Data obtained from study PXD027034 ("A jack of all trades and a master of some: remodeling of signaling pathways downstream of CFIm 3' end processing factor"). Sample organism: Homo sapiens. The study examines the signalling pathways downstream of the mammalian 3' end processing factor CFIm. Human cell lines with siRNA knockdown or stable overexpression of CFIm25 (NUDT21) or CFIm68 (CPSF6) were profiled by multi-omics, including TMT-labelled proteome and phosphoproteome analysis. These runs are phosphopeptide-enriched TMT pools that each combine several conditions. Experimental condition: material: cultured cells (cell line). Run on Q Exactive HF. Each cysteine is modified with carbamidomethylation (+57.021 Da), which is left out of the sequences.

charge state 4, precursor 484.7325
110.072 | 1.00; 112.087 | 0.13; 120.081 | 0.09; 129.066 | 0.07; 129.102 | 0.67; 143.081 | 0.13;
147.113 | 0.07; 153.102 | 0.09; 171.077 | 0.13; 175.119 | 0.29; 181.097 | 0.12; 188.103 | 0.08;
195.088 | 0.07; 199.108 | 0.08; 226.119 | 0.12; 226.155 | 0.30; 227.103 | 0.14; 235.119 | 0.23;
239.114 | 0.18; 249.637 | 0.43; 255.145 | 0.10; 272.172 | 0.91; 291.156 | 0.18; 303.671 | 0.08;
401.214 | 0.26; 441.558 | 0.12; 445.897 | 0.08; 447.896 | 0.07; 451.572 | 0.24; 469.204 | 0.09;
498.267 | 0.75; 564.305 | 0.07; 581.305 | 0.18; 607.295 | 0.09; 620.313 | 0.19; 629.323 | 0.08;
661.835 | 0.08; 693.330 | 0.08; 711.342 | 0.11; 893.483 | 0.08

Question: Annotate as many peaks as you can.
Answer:
* 175.119 = y1 +R
* 272.172 = y2 +P
* 401.214 = y3 +E
* 498.267 = y4 +P
* 249.637 = y4^2+
* 239.114 = b2 +HT
* 469.204 = b4 +TE
* 711.342 = b6 +NK
* 629.323 = b11^2+
* 255.145 = y2-NH3
* 581.305 = y5-H3PO4
* 291.156 = y5-H3PO4^2+
* 893.483 = y8-H3PO4
* 564.305 = y10-H3PO4^2+
* 693.330 = b6-H2O
* 620.313 = b11-H2O^2+
* 199.108 = PE-CO internal
* 226.155 = KP internal
* 227.103 = PE internal
* 235.119 = PH internal
* 110.072 = imm. H
* 112.087 = imm. R-NH3

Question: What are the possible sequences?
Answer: HTTENKPHSPKT[Phospho]PEPR
Confidence: 90%
Not ruled out: HTTENKPHS[Phospho]PKTPEPR (prob. 5%)

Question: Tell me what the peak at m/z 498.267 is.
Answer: Assignment for m/z 498.267: y4, i.e. the last 4 residues (PEPR), charge 1+.

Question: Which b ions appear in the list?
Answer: b2, b4, b6 and b11.

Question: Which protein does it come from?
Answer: Protein PMS2CL (PMS2CL, Q68D20), residues 42 to 57 (shared; other genes: 1).

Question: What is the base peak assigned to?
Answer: m/z 110.072 is due to imm. H, that is, the immonium ion of histidine.